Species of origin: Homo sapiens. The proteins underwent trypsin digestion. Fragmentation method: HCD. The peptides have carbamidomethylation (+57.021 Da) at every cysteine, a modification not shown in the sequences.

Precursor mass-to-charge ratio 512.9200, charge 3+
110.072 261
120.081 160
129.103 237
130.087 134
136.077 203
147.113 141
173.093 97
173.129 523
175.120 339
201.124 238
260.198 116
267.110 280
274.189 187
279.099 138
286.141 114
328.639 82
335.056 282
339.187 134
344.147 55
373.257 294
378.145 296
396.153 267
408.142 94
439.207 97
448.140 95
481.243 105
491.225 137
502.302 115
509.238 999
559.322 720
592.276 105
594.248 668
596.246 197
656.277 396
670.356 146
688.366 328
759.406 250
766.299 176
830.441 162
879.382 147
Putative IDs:
1. SLYDEVAAQ(+0.98)GEVVR - 90%
Elemental formula: C66H105N17O25
Bond coverage: 9 of 13
Protein: Bifunctional glutamate/proline--tRNA ligase (EPRS1, P07814)
Taxon: Homo sapiens
Measured neutral mass: 1535.738 Da
Residues the ladder does not order: S1-L2, Y3-V6
Annotation: 175.120 y1, 274.189 y2, 373.257 y3, 502.302 y4, 559.322 y5, 688.366 y6, 759.406 y7, 830.441 y8, 201.124 b2, 670.356 y6-H2O, 173.129 a2, 286.141 GEV internal, 344.147 DEV internal, 408.142 YDE internal, 136.077 imm. Y